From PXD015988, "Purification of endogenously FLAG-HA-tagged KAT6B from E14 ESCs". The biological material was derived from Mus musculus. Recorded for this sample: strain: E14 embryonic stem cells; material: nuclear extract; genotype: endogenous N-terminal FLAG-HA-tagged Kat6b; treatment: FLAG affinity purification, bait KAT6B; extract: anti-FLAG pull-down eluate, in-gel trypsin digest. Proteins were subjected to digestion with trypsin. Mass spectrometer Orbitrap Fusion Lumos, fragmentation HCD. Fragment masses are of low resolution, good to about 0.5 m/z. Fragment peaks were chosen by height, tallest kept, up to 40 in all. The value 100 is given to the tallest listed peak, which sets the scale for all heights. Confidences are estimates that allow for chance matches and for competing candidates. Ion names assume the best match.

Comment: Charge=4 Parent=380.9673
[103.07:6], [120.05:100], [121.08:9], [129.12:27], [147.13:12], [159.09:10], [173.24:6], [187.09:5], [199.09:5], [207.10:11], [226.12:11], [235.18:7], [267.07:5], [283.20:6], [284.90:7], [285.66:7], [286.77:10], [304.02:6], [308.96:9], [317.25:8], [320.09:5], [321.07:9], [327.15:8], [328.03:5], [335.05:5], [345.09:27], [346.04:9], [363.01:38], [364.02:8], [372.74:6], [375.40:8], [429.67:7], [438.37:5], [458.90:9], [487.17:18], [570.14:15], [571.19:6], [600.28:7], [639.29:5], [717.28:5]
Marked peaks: y1 147.13, y3 345.09, y3^2+ 173.24, y5 570.14, y5^2+ 285.66, y6 717.28, y8^2+ 438.37, y9^2+ 487.17, y11^2+ 600.28, b2 235.18, y1-H2O 129.12, y3-H2O 327.15, b3-H2O 304.02, a2 207.10, y13^3+ or b13^3+ 458.90, imm. F 120.05, y5 iso1 571.19
Ranking:
1) FSSVKPGTFPKPTK	99%
Modifications: none; Molecular formula: C72H113N17O19; Precursor error: +0.2 ppm; Bonds covered: 8 of 13; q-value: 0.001